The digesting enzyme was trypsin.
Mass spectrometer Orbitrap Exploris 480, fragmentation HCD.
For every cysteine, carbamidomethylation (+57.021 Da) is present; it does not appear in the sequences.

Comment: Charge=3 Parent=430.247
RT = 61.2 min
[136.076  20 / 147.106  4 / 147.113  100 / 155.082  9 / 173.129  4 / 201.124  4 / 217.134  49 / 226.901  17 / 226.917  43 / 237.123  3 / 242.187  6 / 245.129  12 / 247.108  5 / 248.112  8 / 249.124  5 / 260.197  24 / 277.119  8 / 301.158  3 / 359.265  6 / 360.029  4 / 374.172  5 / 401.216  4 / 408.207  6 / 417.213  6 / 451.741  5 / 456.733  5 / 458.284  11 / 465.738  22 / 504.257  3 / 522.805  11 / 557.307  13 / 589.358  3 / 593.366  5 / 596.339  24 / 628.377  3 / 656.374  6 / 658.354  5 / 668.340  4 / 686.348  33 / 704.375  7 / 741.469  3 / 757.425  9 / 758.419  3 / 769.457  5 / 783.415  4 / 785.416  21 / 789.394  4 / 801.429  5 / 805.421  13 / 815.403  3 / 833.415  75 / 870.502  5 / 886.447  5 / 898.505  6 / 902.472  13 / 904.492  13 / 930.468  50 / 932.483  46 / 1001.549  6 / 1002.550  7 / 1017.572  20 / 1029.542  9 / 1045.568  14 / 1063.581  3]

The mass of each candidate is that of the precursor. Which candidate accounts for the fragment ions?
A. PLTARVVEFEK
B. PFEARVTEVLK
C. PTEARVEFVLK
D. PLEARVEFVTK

Option B. Matches among the b and y ions: 2 for A, 15 for B, 8 for C and 2 for D.

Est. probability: 99%
Peak annotations: 147.113 -> y1, 173.129 -> int. VT-CO, 201.124 -> int. VT, 217.134 -> a2, 242.187 -> y2-H2O, 245.129 -> b2, 249.124 -> int. FE-CO, 260.197 -> y2, 277.119 -> int. FE, 301.158 -> b5++, 359.265 -> y3, 374.172 -> b3, 401.216 -> b7++, 456.733 -> b8-H2O++, 458.284 -> y8++, 465.738 -> b8++, 504.257 -> int. FEAR, 522.805 -> y9++, 589.358 -> y5, 596.339 -> y10++, 783.415 -> b7-H2O, 801.429 -> b7, 902.472 -> a8, 930.468 -> b8, 1029.542 -> b9